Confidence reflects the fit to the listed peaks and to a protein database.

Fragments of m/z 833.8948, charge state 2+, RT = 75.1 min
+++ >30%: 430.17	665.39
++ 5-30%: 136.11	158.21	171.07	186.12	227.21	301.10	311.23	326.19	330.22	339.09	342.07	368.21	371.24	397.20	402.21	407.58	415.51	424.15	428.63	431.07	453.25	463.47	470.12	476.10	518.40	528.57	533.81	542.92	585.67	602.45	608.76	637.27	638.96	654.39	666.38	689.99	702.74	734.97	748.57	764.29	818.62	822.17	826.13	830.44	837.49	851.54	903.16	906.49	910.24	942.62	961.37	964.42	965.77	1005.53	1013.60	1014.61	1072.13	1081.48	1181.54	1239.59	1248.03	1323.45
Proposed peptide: NANDATDFFQIPTGR
Match confidence: almost certain, 99%
Formula: C72H107N21O25
Error: +0.2 ppm
Explained intensity: 26%
Bonds covered: 5 of 14
Annotation: 430.17 = y(4); 818.62 = y(7); 965.77 = y(8); 1181.54 = y(10); 186.12 = b(2); 654.39 = y(6)-NH3; 397.20 = b(4)-H2O; 431.07 = y(4) iso1

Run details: Sample species: Methylorubrum extorquens PA1. Recorded for this sample: strain: PA1; material: bacterial cells. Digestion: trypsin. Instrument used: Orbitrap Fusion. Fragmentation used: HCD. Low-resolution MS/MS; allow 0.5 m/z on fragment masses.